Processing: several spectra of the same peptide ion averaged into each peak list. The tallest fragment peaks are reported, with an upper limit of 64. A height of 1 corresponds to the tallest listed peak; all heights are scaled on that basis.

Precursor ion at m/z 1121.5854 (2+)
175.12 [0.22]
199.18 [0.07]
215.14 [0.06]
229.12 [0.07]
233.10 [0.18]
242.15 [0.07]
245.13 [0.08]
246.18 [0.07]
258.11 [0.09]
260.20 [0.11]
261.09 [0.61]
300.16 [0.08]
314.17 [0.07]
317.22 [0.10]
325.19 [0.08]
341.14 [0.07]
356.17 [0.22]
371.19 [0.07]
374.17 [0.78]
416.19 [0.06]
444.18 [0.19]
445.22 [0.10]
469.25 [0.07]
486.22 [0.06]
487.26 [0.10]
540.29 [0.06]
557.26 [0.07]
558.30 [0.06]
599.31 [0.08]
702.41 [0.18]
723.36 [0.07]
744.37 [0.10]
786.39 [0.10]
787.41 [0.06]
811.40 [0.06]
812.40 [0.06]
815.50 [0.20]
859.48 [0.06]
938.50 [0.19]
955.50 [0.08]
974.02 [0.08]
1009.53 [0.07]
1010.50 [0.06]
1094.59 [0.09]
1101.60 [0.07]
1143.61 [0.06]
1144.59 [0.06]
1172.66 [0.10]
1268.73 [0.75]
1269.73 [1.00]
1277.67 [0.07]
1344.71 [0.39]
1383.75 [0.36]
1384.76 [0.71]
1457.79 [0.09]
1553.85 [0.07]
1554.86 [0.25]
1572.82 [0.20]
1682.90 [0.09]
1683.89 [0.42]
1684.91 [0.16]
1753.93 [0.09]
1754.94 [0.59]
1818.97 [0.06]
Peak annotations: {"y2": 246.18, "y3": 317.22, "y7": 702.41, "y8": 815.50, "y12": 1268.73, "y13": 1383.75, "y15": 1553.85, "b2": 261.09, "b3": 374.17, "b4": 487.26, "b3-18": 356.17, "b4-18": 469.25, "a2": 233.10, "internal AAV": 242.15, "internal PNE": 341.14, "y12 isotope": 1269.73}
Leading candidate: EMLIAD[+15.9949]GIDPNELLNSLAAVK [99%]
PTMs: oxidation on D6
Molecular formula: C97H164N24O34S
Theoretical neutral mass: 2241.1562 Da
Backbone bonds with an ion: 10 of 20
Organism: Escherichia coli
Stretches of unproven order: E1-M2, A5-D6, G7-I8, P10-L13, N15-A18, V20-K21

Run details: The sample originates from Escherichia coli. Fragmentation = HCD.